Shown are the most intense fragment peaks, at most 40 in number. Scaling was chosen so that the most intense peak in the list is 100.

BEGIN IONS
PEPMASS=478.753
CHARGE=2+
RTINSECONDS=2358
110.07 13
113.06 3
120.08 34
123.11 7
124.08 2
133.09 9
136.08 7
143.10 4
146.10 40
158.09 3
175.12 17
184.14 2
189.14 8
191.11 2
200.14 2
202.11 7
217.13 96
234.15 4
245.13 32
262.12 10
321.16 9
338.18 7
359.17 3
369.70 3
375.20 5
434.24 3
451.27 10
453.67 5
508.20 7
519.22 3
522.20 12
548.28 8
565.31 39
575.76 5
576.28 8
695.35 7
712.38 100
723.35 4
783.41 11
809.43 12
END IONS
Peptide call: (+26)-FAFNLYR
Conf.: 0.85
Alternatives: -
PTMs: an acetaldehyde adduct on the N-terminus | Calculated mass: 955.4916 Da | Matched intensity: 77% | Bond coverage: 6 of 6 | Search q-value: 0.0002 | Precursor neutral mass: 955.491 Da | Stretches of unproven order: none
Interpreted peaks: 712.38 -> y5, 217.13 -> a2, 146.10 -> a1, 565.31 -> y4, 120.08 -> immonium F, 245.13 -> b2, 175.12 -> y1, 783.41 -> y6, 262.12 -> int FN, 451.27 -> y3, 321.16 -> y2-17, 548.28 -> y4-17, 695.35 -> y5-17, 338.18 -> y2, 136.08 -> immonium Y, 158.09 -> y1-17, 434.24 -> y3-17

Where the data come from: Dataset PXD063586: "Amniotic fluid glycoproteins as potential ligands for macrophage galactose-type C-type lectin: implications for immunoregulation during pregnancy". The sample under study is from Homo sapiens. Protein cleavage by trypsin. The mass spectrometer used for acquisition was Orbitrap Exploris 480.